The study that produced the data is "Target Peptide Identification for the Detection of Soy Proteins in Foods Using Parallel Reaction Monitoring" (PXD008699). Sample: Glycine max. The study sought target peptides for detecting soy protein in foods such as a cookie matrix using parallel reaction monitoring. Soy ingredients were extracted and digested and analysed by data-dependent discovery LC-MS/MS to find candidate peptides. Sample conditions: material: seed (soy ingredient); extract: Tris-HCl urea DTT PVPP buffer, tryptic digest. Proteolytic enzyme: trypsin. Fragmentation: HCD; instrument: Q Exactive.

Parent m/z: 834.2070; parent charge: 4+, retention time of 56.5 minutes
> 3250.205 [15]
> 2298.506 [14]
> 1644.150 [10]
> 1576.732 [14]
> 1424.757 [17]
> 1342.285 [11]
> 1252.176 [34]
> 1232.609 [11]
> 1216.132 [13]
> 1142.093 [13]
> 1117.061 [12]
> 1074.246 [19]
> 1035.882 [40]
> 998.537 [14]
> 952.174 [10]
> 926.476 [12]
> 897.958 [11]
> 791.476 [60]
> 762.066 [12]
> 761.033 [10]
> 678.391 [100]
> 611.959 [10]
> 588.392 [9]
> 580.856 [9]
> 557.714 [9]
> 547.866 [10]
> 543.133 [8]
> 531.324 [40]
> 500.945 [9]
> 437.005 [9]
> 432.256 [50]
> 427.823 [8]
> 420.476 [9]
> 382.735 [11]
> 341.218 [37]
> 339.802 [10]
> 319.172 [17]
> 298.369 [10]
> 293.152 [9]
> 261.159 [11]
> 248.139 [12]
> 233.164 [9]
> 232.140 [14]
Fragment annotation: y2+ (232.14); y3+ (319.17); y4+ (432.26); y5+ (531.32); y6+ (678.39); y7+ (791.48); y16++ (926.48); y22++ (1252.18); y26+++ (998.54); y28+++ (1074.25); b3+ (341.22); b20++ (1142.09); internal FL-CO (233.16); internal FL (261.16)
Proposed peptide: IVQFQSKPNTILLPH[Carbamidomethyl]HADADFLLFVLSGR
Confidence: 0.15
Other contenders: IVQFQSKPNTILLPHH[Carbamidomethyl]ADADFLLFVLSGR [0.15]
The peaks do not settle the modification site.